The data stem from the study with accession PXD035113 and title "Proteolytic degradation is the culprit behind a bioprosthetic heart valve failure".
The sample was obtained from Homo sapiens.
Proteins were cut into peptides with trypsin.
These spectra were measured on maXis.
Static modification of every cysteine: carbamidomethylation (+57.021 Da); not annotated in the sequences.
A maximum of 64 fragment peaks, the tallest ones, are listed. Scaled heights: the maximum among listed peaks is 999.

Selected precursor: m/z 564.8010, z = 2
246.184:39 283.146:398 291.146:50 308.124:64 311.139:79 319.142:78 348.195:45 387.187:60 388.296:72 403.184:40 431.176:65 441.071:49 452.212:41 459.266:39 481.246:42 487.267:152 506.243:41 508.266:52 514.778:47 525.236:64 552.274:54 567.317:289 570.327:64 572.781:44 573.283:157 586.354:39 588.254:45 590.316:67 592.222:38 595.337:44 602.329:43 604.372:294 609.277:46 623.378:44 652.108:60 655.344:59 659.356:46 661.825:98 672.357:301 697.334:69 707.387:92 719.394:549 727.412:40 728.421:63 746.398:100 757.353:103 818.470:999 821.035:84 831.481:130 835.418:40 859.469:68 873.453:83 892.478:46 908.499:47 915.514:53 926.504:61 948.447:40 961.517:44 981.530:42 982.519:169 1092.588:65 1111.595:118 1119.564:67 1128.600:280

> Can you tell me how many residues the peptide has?
9 residues.

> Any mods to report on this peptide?
None.

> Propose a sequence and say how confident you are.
{"FYVDSEKLK": "very high, 99%"}

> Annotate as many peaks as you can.
m/z 818.470: y7
m/z 719.394: y6
m/z 283.146: a2
m/z 604.372: y5
m/z 1128.600: prec
m/z 311.139: b2
m/z 388.296: y3
m/z 431.176: internal VDSE
m/z 525.236: b4
m/z 981.530: y8
m/z 586.354: y5-H2O